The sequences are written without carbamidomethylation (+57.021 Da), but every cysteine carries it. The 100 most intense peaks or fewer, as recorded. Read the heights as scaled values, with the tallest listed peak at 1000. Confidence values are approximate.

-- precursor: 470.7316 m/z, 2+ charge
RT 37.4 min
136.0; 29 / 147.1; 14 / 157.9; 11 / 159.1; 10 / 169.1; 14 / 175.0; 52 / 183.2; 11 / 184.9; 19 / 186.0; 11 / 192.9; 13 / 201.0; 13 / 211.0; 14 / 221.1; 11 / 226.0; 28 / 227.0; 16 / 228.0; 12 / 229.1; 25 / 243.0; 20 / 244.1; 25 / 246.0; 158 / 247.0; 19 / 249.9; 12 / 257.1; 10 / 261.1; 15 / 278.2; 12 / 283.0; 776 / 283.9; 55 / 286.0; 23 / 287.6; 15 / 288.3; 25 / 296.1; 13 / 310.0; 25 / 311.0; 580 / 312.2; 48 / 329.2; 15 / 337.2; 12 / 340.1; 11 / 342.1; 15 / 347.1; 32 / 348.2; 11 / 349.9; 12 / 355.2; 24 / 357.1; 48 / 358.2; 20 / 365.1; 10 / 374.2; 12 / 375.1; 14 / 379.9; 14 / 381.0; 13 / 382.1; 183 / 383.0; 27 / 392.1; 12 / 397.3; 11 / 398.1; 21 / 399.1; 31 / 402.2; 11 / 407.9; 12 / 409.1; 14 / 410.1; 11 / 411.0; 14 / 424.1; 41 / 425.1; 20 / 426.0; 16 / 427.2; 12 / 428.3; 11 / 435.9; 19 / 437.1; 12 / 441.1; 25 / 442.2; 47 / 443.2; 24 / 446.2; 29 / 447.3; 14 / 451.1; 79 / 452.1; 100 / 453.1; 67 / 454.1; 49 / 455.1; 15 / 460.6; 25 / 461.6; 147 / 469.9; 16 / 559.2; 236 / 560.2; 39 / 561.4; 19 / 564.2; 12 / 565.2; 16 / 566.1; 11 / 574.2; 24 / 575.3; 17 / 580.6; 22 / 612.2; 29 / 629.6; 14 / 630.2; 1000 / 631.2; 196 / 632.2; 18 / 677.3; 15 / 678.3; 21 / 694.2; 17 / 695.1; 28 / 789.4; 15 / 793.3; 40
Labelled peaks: 175.0 y1 +R | 246.0 y2 +A | 559.2 y5 +SPE | 630.2 y6 +A | 793.3 y7 +Y | 311.0 b2 +FY | 382.1 b3 +A | 229.1 y2-NH3 | 357.1 y3-H2O | 612.2 y6-H2O | 451.1 b4-H2O | 283.0 a2 | 441.1 a4 | 461.6 p-H2O²⁺ | 136.0 Imm-Y | 383.0 b3 13C | 560.2 y5 13C | 631.2 y6 13C
Best hit: FYASPEAR, probability 0.99
Modifications: none
Chemical formula: C43H61N11O13
Calculated mass: 939.4450 Da
Precursor error: +3.8 ppm
Bond coverage: 5 of 7
Precursor neutral mass: 939.449 Da

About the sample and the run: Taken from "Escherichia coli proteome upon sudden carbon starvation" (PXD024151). The analysed material came from Escherichia coli. Sample details: material: cells. The sample was digested using trypsin. Spectra were acquired by CID fragmentation; the instrument was LTQ Orbitrap Elite. The fragment scans are low resolution (about ±0.5 m/z).